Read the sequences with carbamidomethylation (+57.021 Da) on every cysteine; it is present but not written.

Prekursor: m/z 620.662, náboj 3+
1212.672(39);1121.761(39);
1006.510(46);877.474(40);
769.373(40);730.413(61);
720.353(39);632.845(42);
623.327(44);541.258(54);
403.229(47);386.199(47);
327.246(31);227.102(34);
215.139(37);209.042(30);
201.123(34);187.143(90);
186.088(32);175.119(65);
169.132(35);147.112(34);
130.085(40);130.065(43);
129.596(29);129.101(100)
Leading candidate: TLKEGEPVEFDIVQGAK
Confidence in the match: fairly high
Elemental formula: C83H134N20O28; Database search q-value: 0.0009; Organism: Nitrospira moscoviensis
Fragment ions:
147.112 → y1+
403.229 → y4+
730.413 → y7+
877.474 → y8+
1006.510 → y9+
215.139 → b2+
129.101 → y1-H2O+
130.085 → y1-NH3+
201.123 → y2-NH3+
386.199 → y4-NH3+
187.143 → a2+
186.088 → int(QG)
227.102 → int(EP)

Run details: Species of origin: Nitrospira moscoviensis. Conditions of this sample: run type: fraction series; strain: M-1; genome: NZ_CP011801.1; material: cells; medium: NOB mineral salts medium with nitrite; setting: membrane bioreactor, steady state; extract: soluble protein fraction, high pH reversed-phase fractionated; fraction: high pH fraction 8. Proteins were proteolysed with trypsin. Instrument of acquisition: Q Exactive.